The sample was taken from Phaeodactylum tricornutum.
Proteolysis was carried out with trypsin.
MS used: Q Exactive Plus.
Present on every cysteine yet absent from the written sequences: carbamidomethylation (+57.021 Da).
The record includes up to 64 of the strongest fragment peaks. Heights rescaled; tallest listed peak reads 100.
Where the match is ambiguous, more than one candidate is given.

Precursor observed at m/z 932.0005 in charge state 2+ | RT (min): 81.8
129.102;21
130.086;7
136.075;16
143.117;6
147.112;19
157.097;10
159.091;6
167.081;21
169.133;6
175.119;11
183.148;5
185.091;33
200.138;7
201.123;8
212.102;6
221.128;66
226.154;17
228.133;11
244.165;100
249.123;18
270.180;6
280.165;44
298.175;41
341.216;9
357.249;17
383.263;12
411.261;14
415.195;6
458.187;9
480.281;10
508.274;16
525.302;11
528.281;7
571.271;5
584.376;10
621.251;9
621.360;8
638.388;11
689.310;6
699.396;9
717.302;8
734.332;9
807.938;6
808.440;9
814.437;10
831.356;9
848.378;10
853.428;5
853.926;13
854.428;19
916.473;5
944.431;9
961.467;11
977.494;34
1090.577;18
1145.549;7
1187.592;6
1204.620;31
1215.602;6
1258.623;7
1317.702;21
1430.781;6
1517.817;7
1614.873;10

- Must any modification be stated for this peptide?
  No, none to report.

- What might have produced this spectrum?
  TFPSLLNLYDDNLLPK (prob. 0.99)

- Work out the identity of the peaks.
  129.10 [y1-H2O]; 130.09 [y1-NH3]; 136.08 [imm Y]; 147.11 [y1]; 157.10 [internal-PS-CO]; 167.08 [internal-PS-H2O]; 185.09 [internal-PS]; 200.14 [internal-LN-CO]; 201.12 [internal-SL]; 221.13 [a2]; 226.15 [y2-H2O]; 228.13 [internal-LN]; 244.17 [y2]; 249.12 [b2]; 280.17 [internal-PSL-H2O]; 298.18 [internal-PSL]; 341.22 [internal-LLN]; 357.25 [y3]; 411.26 [internal-PSLL]; 415.20 [b4-H2O]; 458.19 [internal-DDNL]; 525.30 [internal-PSLLN]; 528.28 [b5-H2O]; 584.38 [y5]; 638.39 [internal-PSLLNL]; 699.40 [y6]; 807.94 [y14(2+)]; 808.44 [y14(2+) M+1]; 977.49 [y8]; 1090.58 [y9]; 1187.59 [y10-NH3]; 1204.62 [y10]; 1317.70 [y11]; 1430.78 [y12]; 1517.82 [y13]; 1614.87 [y14]

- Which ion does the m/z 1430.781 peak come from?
  The peak at m/z 1430.781 is the ion y12, which here means the last 12 residues (LLNLYDDNLLPK), charge 1+.

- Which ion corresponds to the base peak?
  The signal at m/z 244.165 corresponds to y2, namely the last 2 residues (PK), charge 1+.